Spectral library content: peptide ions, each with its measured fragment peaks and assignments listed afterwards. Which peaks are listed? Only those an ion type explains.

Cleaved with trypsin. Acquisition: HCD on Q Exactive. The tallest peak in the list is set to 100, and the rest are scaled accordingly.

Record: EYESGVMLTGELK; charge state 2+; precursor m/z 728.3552
102.06	43	a1
129.10	19	y1-H2O
130.09	9	y1-NH3
136.08	43	Y immonium
147.11	13	y1
159.08	6	internal-TG
187.14	15	internal-LT-CO
215.14	21	internal-LT
244.13	11	internal-SGV
260.20	22	y2
265.12	100	a2
275.10	39	b2-H2O
288.12	11	internal-TGE
293.12	23	b2
401.20	10	internal-LTGE
404.15	21	b3-H2O
446.26	25	y4
547.31	44	y5
647.27	5	b6-H2O
660.40	35	y6
791.44	66	y7
890.50	10	y8
947.52	33	y9
1034.56	56	y10
1145.58	6	y11-H2O
1163.59	27	y11
Estimated confidence: 0.99

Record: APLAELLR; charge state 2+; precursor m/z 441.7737
141.10	35	a2
169.10	30	b2
175.12	42	y1
183.15	50	internal-PL-CO
211.15	22	internal-PL
271.18	8	y2-NH3
282.18	8	b3
401.29	10	y3
406.26	34	y7(2+)
530.33	17	y4
601.37	90	y5
714.45	100	y6
811.50	11	y7
Estimated confidence: 0.99

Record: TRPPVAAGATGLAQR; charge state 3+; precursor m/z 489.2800
129.07	9	internal-AG
173.09	7	internal-AT
175.12	21	y1
200.10	11	internal-AQ
226.63	11	b4(2+)
241.13	16	b2-NH3
258.16	16	b2
286.15	9	y2-NH3
303.18	14	y2
311.69	18	b6(2+)
314.18	7	y6-H2O(2+)
347.21	19	b7(2+)
349.70	9	y7-H2O(2+)
355.21	16	b3
357.19	9	y3-NH3
374.21	55	y3
375.72	22	b8(2+)
378.21	13	y8-H2O(2+)
411.24	9	b9(2+)
413.73	7	y9-H2O(2+)
487.30	31	y4
523.33	20	a5
544.32	100	y5
551.33	46	b5
594.37	15	a6
622.37	88	b6
645.37	72	y6
665.41	16	a7
693.40	21	b7
698.39	7	y7-H2O
716.41	19	y7
722.43	6	a8
750.43	62	b8
755.42	29	y8-H2O
773.43	50	y8
793.47	24	a9
821.47	23	b9
826.45	9	y9-H2O
844.47	16	y9
897.48	7	y10-H2O
915.50	8	y10
979.52	9	b11
Estimated confidence: 0.99